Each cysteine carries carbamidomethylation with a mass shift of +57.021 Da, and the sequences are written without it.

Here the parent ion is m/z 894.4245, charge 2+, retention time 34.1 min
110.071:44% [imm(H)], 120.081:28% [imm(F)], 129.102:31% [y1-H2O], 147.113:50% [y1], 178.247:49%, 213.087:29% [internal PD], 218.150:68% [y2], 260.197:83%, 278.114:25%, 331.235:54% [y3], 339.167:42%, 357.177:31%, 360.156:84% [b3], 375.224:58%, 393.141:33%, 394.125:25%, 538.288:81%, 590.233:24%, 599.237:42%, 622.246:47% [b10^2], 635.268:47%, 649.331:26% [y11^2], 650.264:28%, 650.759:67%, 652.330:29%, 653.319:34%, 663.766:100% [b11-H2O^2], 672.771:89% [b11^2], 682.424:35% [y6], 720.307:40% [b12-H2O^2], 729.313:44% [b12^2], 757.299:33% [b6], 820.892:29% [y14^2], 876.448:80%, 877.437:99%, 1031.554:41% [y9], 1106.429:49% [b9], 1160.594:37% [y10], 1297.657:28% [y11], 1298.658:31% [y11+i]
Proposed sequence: FPDMHEAYDHTLIAK - secure, 99%
Modifications: none; Monoisotopic mass: 1786.8349 Da; Precursor error: -0.2 ppm; Neutral mass: 1786.834 Da

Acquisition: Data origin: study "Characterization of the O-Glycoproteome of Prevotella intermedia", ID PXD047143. The biological material was derived from Prevotella intermedia ATCC 25611 = DSM 20706. Conditions of this sample: strain: ATCC 25611. Cleaved with trypsin. Run on Orbitrap Fusion Lumos.